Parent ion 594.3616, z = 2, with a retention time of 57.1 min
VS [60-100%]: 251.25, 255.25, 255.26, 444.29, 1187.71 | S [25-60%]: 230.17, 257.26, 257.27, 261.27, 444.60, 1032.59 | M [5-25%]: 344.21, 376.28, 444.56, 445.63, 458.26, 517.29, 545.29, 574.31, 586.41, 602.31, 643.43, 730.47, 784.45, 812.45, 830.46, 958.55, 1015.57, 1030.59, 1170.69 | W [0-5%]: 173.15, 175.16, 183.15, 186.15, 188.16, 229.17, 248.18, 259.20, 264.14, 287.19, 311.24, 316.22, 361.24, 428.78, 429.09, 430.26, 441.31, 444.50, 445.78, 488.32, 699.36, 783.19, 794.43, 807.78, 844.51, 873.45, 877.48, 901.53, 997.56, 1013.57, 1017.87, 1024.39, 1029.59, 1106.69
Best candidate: [+229.1629]-GGNSGPLK[+229.1629]
Confidence: 0.90
Mods: a TMT 6/10/11-plex tag on the N-terminus and a TMT 6/10/11-plex tag on K8; Molecular formula: C46[13C]8H92N12[15N]2O15; Calculated mass: 1186.7076 Da; Precursor mass error: +0.9 ppm; Share of listed intensity explained: 30%; Cleavages seen: 7 of 7; Protein match: Arylsulfatase A (A0A3Q2GHT2); Taxon: Cyprinodon variegatus; Residues the ladder does not order: none
Fragment ions:
y(1)	376.28
y(3)	586.41
y(4)	643.43
y(5)	730.47
y(6)	844.51
y(7)	901.53
b(1)	287.19
b(2)	344.21
b(3)	458.26
b(4)	545.29
b(5)	602.31
b(6)	699.36
b(7)	812.45
b(7)-H2O	794.43
a(1)	259.20
a(2)	316.22
a(3)	430.26
a(4)	517.29
a(5)	574.31
a(7)	784.45
precursor	1187.71
tag ion	230.17

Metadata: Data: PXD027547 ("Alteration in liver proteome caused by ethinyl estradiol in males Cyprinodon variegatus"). Taxon: Cyprinodon variegatus. Sample conditions: run type: fraction series; material: liver; sex: male; TMT mix: 5 ethinyl estradiol 100 ng/L pools and 5 solvent control (DMSO) pools; time: 7 days exposure. Proteins were digested with trypsin. MS/MS acquired on LTQ Orbitrap Elite.